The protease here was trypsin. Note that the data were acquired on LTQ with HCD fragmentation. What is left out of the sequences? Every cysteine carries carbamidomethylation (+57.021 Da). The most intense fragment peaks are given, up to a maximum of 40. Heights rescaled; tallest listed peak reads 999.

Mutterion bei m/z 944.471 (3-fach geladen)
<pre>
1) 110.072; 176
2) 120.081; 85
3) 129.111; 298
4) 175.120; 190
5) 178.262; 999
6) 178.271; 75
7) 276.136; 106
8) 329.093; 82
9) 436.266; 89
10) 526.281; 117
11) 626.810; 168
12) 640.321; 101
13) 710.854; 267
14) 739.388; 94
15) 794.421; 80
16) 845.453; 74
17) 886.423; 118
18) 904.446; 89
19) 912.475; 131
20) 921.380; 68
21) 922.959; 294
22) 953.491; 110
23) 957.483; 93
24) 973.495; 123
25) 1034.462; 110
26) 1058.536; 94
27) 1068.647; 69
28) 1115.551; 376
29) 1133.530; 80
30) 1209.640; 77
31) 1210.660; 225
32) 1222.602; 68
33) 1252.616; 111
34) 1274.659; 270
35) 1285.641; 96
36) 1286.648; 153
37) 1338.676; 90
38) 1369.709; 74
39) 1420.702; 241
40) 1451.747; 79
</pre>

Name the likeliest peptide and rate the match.
GAFLHNVM(+15.99)PLISDPAHGTYYGLTGQR (very high, 99%)

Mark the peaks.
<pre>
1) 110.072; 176 Imm-H
2) 120.081; 85 Imm-F
3) 129.111; 298 ?
4) 175.120; 190 y1
5) 178.262; 999 ?
6) 178.271; 75 ?
7) 276.136; 106 b3
8) 329.093; 82 ?
9) 436.266; 89 ?
10) 526.281; 117 b5
11) 626.810; 168 y11++
12) 640.321; 101 b6
13) 710.854; 267 y13++
14) 739.388; 94 b7
15) 794.421; 80 y7
16) 845.453; 74 ?
17) 886.423; 118 b8
18) 904.446; 89 ?
19) 912.475; 131 ?
20) 921.380; 68 ?
21) 922.959; 294 ?
22) 953.491; 110 ?
23) 957.483; 93 y8
24) 973.495; 123 y18++
25) 1034.462; 110 ?
26) 1058.536; 94 y9
27) 1068.647; 69 ?
28) 1115.551; 376 y10
29) 1133.530; 80 ?
30) 1209.640; 77 b11
31) 1210.660; 225 ?
32) 1222.602; 68 ?
33) 1252.616; 111 y11
34) 1274.659; 270 ?
35) 1285.641; 96 ?
36) 1286.648; 153 ?
37) 1338.676; 90 ?
38) 1369.709; 74 ?
39) 1420.702; 241 y13
40) 1451.747; 79 ?
</pre>

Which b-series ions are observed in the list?
b3, b5, b6, b7, b8 and b11.

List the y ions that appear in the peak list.
y1, y7, y8, y9, y10, y11, y13 and y18.